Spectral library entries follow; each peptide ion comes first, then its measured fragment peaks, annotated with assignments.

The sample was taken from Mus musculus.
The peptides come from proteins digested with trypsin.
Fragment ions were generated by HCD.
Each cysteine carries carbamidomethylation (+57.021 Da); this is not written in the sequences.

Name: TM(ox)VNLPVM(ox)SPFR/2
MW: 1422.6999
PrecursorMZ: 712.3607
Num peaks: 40
101.071 7
102.056 7
110.072 8
112.051 11
120.081 27 imm(F)
129.103 18
133.065 74
136.062 21
136.076 11
147.113 12
150.055 16
151.063 9
152.057 12
157.097 12
157.134 7
173.128 7
175.119 21 y(1)
185.092 8 b(2)-CH4SO
201.124 9
211.314 8
211.320 32
214.053 34
214.119 6 VN internal
219.149 8
249.091 68 b(2)
303.976 12
348.159 9 b(3)
419.240 9 y(3)
425.218 7 y(7)^2
462.201 14 b(4)
506.272 8 y(4)
575.286 14 b(5)
785.430 55 y(7)-CH4SO
849.430 100 y(7)
898.513 12 y(8)-CH4SO
962.513 15 y(8)
1012.558 24 y(9)-CH4SO
1076.557 26 y(9)
1111.626 24 y(10)-CH4SO
1175.625 25 y(10)
Confidence: almost certain

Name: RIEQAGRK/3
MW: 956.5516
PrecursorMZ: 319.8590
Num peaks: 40
101.071 31 imm(Q)
102.055 54 imm(E)
110.072 13
112.087 12 imm(R-NH3)
121.603 11
129.102 21 y(1)-H2O
147.113 10 y(1)
157.109 21
174.135 25
211.319 13
211.324 19
211.330 18
211.648 19
213.627 13
216.008 13
232.141 22
242.198 50 a(2)
249.145 16
270.192 91 b(2)
271.656 37 y(5)-NH3^2
303.177 32
303.980 14
308.178 22
314.182 23 prec-NH3^3
327.172 26
360.235 62 y(3)
371.240 18 a(3)
381.225 10 b(3)-H2O
398.251 10
399.235 100 b(3)
414.209 17
415.235 11
416.261 53
426.245 11
431.272 73 y(4)
441.257 10
527.293 26 b(4)
542.304 35 y(5)-NH3
559.331 12 y(5)
653.337 10
Confidence: almost certain

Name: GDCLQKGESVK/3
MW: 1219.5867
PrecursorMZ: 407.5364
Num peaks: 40
101.072 21 imm(Q)
110.072 21
112.051 24
127.051 89
129.103 100 y(1)-H2O
130.087 42 y(1)-NH3
133.043 37 imm(C(cam))
133.061 12
136.062 43
136.076 16
145.061 32 a(2)
147.113 65 y(1)
159.113 9
173.056 30 b(2)
175.119 19
209.465 72
209.471 11
240.134 18
246.127 32 CL-CO internal
258.145 10
274.122 12 CL internal
276.066 11 DC internal
303.976 24
327.189 9
333.086 14 b(3)
333.214 20 y(3)
355.162 9
379.214 23 y(7)-H2O^2
379.706 31 y(7)-NH3^2
427.242 10
444.761 20 y(8)^2
502.227 11
516.261 14 y(9)-NH3^2
519.277 35 y(5)
524.777 57 y(9)^2
564.274 16
582.290 11 y(10)^2
647.372 32 y(6)
758.406 11 y(7)-NH3
775.432 13 y(7)
Confidence: almost certain

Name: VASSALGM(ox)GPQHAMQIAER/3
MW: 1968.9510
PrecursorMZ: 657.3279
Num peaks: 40
112.051 20
120.081 14
129.102 20
136.062 23
143.118 90 a(2)
159.065 100
159.076 12 AS internal
171.113 80 b(2)
175.119 23 y(1)
185.165 11
228.098 25 ASS-H2O internal
246.108 13 ASS internal
258.145 11 b(3)
303.973 19
375.199 18 y(3)
590.799 11 y(10)^2
619.310 27 y(11)^2
660.829 12 y(12)-CH4SO^2
689.338 39 y(13)-CH4SO^2
692.827 18 y(12)^2
721.338 74 y(13)^2
745.881 26 y(14)-CH4SO^2
777.880 61 y(14)^2
781.400 13 y(15)-CH4SO^2
813.400 20 y(15)^2
813.900 30 y(15)^2 isotope
818.419 33 y(7)
824.915 12 y(16)-CH4SO^2
825.419 14 y(16)-CH4SO^2 isotope
856.915 17 y(16)^2
857.416 23 y(16)^2 isotope
859.424 10
868.431 31 y(17)-CH4SO^2
900.431 63 y(17)^2
903.949 11 y(18)-CH4SO^2
935.948 12 y(18)^2
936.452 21 y(18)^2 isotope
955.478 27 y(8)
1180.591 11 y(10)
1237.612 14 y(11)
Confidence: almost certain